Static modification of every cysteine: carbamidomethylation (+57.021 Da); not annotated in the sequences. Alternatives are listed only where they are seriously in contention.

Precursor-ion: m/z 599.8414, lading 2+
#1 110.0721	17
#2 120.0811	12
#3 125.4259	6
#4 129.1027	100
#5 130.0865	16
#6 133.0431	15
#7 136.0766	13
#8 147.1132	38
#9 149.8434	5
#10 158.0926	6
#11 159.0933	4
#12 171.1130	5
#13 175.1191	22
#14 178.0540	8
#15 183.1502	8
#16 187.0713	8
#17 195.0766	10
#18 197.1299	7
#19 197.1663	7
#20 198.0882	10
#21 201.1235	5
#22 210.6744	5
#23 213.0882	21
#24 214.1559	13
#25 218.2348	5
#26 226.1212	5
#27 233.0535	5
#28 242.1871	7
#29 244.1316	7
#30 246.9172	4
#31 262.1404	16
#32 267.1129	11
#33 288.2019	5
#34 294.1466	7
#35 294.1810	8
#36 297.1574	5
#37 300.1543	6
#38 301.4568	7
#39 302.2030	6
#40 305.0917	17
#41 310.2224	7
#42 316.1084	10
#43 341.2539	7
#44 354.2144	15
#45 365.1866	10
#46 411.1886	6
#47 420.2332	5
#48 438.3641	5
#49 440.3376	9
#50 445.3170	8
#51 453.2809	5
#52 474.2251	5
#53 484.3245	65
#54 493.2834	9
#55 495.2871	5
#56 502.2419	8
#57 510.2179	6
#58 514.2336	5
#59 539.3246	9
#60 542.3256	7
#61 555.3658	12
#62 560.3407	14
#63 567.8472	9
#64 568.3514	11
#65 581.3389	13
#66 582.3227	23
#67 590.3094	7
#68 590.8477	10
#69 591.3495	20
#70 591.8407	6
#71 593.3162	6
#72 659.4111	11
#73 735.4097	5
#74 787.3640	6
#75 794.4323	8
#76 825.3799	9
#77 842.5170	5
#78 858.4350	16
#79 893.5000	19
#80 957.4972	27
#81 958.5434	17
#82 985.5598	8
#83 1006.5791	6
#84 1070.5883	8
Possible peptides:
- KLVGWLHAM(ox)K - 0.99
PTMs: oxidation on M9 | Formula: C56H91N15O12S | Calculated monoisotopic mass: 1197.6692 Da | Precursor mass error: -0.8 ppm | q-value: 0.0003 | Source protein: Antithrombin-III (serpinc1, Q8AYE3) | Species: Danio rerio | Neutral mass: 1197.668 Da | Order taken from the database: G4-L6
Interpreted peaks: 147.1132 (y1), 294.1466 (y2), 365.1866 (y3), 502.2419 (y4), 858.4350 (y7), 957.4972 (y8), 1070.5883 (y9), 242.1871 (b2), 341.2539 (b3), 129.1027 (y1-H2O), 130.0865 (y1-NH3), 794.4323 (y7-CH4SO), 893.5000 (y8-CH4SO), 567.8472 (prec-CH4SO^2), 590.8477 (prec-H2O^2), 110.0721 (immonium H), 159.0933 (immonium W), 568.3514 (prec-CH4SO^2 M+1)

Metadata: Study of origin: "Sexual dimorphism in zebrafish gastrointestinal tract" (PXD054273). Derived from Danio rerio. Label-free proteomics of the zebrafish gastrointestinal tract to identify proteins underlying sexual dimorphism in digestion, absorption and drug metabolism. Conditions of this sample: material: gastrointestinal tract. For digestion, trypsin was used. Run on Q Exactive HF, fragmented with HCD.